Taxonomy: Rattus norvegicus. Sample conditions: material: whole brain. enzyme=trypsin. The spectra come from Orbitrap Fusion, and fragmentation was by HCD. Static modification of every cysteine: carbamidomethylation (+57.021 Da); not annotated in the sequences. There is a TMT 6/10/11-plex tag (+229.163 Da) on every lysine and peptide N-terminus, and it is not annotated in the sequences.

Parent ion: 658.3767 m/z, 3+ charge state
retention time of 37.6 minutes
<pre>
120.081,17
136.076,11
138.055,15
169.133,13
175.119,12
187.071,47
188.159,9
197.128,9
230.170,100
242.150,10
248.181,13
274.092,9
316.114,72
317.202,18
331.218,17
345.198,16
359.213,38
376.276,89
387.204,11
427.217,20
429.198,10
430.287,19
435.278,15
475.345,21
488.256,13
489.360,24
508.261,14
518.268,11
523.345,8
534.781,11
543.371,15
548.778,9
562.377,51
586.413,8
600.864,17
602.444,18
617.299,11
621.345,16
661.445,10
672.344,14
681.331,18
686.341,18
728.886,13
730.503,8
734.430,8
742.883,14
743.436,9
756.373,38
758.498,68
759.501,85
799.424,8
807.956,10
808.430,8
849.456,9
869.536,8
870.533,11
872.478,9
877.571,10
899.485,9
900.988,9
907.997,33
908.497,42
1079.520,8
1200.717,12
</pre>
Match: EEERPPEFQLLK, 99%
Intensity explained: 40%
Cleavages seen: 9 of 11
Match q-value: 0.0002
Measured neutral mass: 1972.108 Da
Stretches of unproven order: P5-E7
Matched peaks:
<pre>
120.081,17 <imm. F>
136.076,11 <unknown>
138.055,15 <unknown>
169.133,13 <unknown>
175.119,12 <unknown>
187.071,47 <unknown>
188.159,9 <unknown>
197.128,9 <unknown>
230.170,100 <whole tag>
242.150,10 <unknown>
248.181,13 <unknown>
274.092,9 <unknown>
316.114,72 <unknown>
317.202,18 <unknown>
331.218,17 <a1>
345.198,16 <unknown>
359.213,38 <b1>
376.276,89 <y1>
387.204,11 <b4^2+>
427.217,20 <b5-NH3^2+>
429.198,10 <unknown>
430.287,19 <unknown>
435.278,15 <unknown>
475.345,21 <unknown>
488.256,13 <b2>
489.360,24 <y2>
508.261,14 <unknown>
518.268,11 <unknown>
523.345,8 <unknown>
534.781,11 <unknown>
543.371,15 <unknown>
548.778,9 <b7^2+>
562.377,51 <unknown>
586.413,8 <unknown>
600.864,17 <y8^2+>
602.444,18 <y3>
617.299,11 <b3>
621.345,16 <unknown>
661.445,10 <unknown>
672.344,14 <unknown>
681.331,18 <unknown>
686.341,18 <b9^2+>
728.886,13 <unknown>
730.503,8 <y4>
734.430,8 <y10-H2O^2+>
742.883,14 <b10^2+>
743.436,9 <y10^2+>
756.373,38 <b4-NH3>
758.498,68 <unknown>
759.501,85 <unknown>
799.424,8 <b11^2+>
807.956,10 <y11^2+>
808.430,8 <unknown>
849.456,9 <unknown>
869.536,8 <unknown>
870.533,11 <unknown>
872.478,9 <unknown>
877.571,10 <y5>
899.485,9 <unknown>
900.988,9 <unknown>
907.997,33 <unknown>
908.497,42 <unknown>
1079.520,8 <b7-NH3>
1200.717,12 <y8>
</pre>